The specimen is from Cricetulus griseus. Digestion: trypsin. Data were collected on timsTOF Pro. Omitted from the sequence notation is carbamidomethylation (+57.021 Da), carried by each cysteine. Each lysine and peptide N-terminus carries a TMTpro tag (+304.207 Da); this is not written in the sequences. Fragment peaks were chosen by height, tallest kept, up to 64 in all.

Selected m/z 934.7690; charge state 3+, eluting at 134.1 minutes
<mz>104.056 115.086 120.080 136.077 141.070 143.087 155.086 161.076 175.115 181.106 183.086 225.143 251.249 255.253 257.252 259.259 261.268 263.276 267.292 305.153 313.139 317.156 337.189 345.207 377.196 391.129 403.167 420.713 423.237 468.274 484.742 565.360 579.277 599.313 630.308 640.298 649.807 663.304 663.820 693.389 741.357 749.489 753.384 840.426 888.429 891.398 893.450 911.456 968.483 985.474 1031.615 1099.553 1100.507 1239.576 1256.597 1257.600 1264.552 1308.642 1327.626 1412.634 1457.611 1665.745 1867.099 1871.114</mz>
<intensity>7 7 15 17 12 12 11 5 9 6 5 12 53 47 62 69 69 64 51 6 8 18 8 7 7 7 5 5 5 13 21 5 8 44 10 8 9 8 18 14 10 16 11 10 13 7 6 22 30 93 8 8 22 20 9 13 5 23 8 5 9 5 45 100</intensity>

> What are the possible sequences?
  YMPGSAGMGTSMAGVDPFTGSSAYR (99%)

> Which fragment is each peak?
  985.474 y9
  599.313 b2
  968.483 b7
  911.456 b6
  1100.507 y10
  1239.576 b10-H2O
  136.077 immonium Y
  120.080 immonium F
  888.429 y8
  468.274 b1
  1257.600 b10
  753.384 b4
  741.357 y7
  840.426 b5
  1256.597 y12
  640.298 y6
  1327.626 y13
  893.450 b6-H2O

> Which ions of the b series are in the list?
b1, b2, b4, b5, b6, b7 and b10.

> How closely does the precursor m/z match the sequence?
m/z (calc) = 934.7667; error = +2.4 ppm.

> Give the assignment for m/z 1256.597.
Assignment for m/z 1256.597: y12, i.e. the last 12 residues (GVDPFTGSSAYR), charge 1+.

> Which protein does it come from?
Phospholipase A-2-activating protein (Plaa, G3HH63), residues 500 to 524.